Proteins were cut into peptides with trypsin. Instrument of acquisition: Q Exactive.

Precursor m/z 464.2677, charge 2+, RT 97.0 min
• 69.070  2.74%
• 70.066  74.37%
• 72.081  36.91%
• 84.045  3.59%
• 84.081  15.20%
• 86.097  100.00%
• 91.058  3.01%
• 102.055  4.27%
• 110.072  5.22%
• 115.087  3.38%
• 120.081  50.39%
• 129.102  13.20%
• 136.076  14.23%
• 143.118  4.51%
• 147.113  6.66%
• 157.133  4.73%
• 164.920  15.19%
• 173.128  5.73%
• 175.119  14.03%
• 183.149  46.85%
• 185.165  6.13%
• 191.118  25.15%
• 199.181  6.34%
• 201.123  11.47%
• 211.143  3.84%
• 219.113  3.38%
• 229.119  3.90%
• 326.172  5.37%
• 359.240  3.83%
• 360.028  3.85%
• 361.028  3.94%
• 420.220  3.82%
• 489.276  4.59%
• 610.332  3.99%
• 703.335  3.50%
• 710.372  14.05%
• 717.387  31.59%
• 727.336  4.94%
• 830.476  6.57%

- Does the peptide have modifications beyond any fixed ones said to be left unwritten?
  No modifications to list.

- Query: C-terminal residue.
  The residue is arginine (R).

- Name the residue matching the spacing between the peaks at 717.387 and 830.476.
  Peak-to-peak difference 113.089; matches leucine or isoleucine (L/I), residue mass 113.084.

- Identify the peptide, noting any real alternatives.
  {"PIDINSLR": "95%"}

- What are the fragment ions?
  70.066 [imm P], 86.097 [imm L/I], 173.128 [int. SL-CO], 175.119 [y1], 183.149 [a2], 201.123 [int. SL], 211.143 [b2], 229.119 [int. ID], 326.172 [b3], 489.276 [y4], 717.387 [y6], 830.476 [y7]

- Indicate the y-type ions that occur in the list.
  y1, y4, y6 and y7.

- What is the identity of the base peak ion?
  At m/z 86.097 the ion is imm L/I, which denotes the immonium ion of leucine or isoleucine.